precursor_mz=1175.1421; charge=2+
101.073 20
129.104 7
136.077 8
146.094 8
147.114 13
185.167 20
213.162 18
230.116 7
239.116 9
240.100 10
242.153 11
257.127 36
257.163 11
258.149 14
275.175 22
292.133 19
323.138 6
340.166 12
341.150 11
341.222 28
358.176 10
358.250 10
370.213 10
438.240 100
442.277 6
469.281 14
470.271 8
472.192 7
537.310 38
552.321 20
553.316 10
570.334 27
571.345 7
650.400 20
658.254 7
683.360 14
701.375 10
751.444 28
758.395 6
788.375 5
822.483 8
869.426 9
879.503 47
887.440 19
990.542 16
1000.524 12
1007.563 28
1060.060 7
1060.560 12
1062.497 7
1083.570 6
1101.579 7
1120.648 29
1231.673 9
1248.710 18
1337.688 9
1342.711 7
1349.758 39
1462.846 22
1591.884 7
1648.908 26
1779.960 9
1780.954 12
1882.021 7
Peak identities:
438.240 y3+
879.503 y8+
1349.758 y12+
537.310 y4+
257.127 internal QQ
1120.648 y10+
751.444 y6+
341.222 b3+
1007.563 y9+
570.334 b5+
1648.908 y15+
275.175 y2+
1462.846 y13+
552.321 b5-H2O+
101.073 imm. Q
650.400 y5+
185.167 a2+
887.440 b8+
292.133 internal YQ
1248.710 y11+
213.162 b2+
990.542 y9-NH3+
469.281 b4+
258.149 y2-NH3+
683.360 b6-H2O+
147.114 y1+
1000.524 b9+
340.166 internal QQT-H2O
1780.954 y16+ isotope
1060.560 y19-NH3++
242.153 internal IQ
257.163 y2-H2O+
701.375 b6+
370.213 internal IQQ
358.176 internal QQT
1779.960 y16+
869.426 b8-H2O+
1231.673 y11-NH3+
822.483 y7+
136.077 imm. Y
1342.711 b12+
230.116 internal QT
1591.884 y14+
129.104 y1-H2O+
1101.579 b10+
1060.060 y19-H2O++
758.395 b7+
1083.570 b10-H2O+
Peptide candidates: {"VIQQTMGELTQLQGATLVYQK": "very high, 99%"}
Formula: C103H173N27O33S
Theoretical neutral mass: 2348.2410 Da
Error: +12.2 ppm
Cleavages seen: 19 of 20
Observed mass: 2348.270 Da
Stretches of unproven order: V1-I2

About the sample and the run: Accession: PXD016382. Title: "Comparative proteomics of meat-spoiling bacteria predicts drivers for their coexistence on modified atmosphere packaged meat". Conditions of this sample: material: bacterial cells; medium: meat simulation medium; time: exponential growth phase. The proteins had been digested by trypsin. Mass spectrometer: Q Exactive HF-X. Fragmentation method: HCD.